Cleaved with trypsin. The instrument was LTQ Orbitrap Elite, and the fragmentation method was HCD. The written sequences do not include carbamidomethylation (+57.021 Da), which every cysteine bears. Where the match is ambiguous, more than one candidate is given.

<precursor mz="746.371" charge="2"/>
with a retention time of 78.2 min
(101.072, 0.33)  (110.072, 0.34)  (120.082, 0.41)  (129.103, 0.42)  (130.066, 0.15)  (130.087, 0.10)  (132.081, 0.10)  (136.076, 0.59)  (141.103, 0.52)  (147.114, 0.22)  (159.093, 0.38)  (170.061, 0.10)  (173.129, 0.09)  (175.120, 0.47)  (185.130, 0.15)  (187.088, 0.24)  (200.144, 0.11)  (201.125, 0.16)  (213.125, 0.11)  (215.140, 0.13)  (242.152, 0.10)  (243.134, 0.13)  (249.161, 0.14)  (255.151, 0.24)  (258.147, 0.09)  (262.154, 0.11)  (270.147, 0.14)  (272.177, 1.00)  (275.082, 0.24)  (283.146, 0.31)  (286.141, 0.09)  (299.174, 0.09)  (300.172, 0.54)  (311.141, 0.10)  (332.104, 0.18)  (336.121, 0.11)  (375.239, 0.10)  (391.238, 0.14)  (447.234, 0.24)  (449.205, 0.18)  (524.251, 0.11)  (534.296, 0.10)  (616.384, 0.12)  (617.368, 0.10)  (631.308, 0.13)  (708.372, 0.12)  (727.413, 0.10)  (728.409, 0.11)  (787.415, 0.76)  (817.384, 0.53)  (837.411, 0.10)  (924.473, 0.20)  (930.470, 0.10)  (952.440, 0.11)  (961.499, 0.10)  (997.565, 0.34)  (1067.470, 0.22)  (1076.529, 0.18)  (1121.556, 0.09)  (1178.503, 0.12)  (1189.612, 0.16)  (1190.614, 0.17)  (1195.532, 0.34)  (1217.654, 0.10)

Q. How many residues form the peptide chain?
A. Length: 12 residues.

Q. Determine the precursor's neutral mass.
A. 1490.727 Da, the result of (m/z minus 1.00728) times 2.

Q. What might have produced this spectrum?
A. NCGYPFHLQISR [fairly high, 90%]

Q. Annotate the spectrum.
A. 175.120 [y1], 262.154 [y2], 375.239 [y3], 616.384 [y5], 997.565 [y8], 1217.654 [y10], 275.082 [b2], 332.104 [b3], 101.072 [imm Q], 110.072 [imm H], 120.082 [imm F], 136.076 [imm Y]

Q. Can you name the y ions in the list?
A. y1, y2, y3, y5, y8 and y10.

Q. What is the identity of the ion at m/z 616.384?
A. At m/z 616.384: y5, corresponding to the last 5 residues (LQISR), charge 1+.